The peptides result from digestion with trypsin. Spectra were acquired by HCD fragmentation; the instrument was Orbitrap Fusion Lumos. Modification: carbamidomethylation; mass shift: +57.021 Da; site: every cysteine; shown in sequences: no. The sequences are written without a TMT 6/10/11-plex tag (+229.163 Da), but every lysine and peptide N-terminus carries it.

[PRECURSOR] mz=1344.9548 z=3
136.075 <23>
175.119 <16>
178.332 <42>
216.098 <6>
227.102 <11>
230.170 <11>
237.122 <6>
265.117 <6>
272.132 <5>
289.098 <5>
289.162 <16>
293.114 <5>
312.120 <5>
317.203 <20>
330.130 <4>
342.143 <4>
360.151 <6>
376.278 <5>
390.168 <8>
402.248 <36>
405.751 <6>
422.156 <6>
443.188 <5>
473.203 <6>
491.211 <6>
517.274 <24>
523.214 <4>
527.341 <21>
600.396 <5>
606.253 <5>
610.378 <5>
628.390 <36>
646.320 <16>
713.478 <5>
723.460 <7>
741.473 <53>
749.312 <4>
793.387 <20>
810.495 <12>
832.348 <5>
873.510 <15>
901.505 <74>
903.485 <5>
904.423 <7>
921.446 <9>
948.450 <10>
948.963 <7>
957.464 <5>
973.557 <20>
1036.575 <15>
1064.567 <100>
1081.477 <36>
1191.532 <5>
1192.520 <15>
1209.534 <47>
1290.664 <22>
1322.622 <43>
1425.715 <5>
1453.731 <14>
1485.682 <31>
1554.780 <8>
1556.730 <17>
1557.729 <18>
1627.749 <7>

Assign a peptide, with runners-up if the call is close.
SPLTICYPEYTGSNTYEEAAAYIQCQFEDLNR (0.99)

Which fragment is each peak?
136.08 (immonium Y) | 175.12 (y1) | 216.10 (internal NT) | 227.10 (internal PE) | 230.17 (intact tag) | 237.12 (internal YT-28) | 265.12 (internal YT) | 289.10 (internal QC) | 289.16 (y2) | 293.11 (internal EY) | 312.12 (internal EEA-18) | 317.20 (b1) | 330.13 (internal EEA) | 360.15 (internal TGSN) | 390.17 (internal YPE) | 402.25 (y3) | 422.16 (internal YEE) | 517.27 (y4) | 527.34 (b3) | 600.40 (a4) | 610.38 (b4-18) | 628.39 (b4) | 646.32 (y5) | 713.48 (a5) | 723.46 (b5-18) | 741.47 (b5) | 793.39 (y6) | 873.51 (a6) | 901.51 (b6) | 904.42 (y7-17) | 921.45 (y7) | 1036.58 (a7) | 1064.57 (b7) | 1081.48 (y8) | 1191.53 (y9-18) | 1192.52 (y9-17) | 1209.53 (y9) | 1290.66 (b9) | 1322.62 (y10) | 1453.73 (b10) | 1485.68 (y11) | 1554.78 (b11) | 1556.73 (y12) | 1557.73 (y12 13C) | 1627.75 (y13)

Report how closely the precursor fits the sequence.
Theoretical m/z = 1344.9538, thus error = +0.7 ppm.

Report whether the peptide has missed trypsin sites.
None.

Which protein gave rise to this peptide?
Guanine nucleotide-binding protein G(i) subunit alpha-3 (GNAI3, P08754), residues 281 to 312.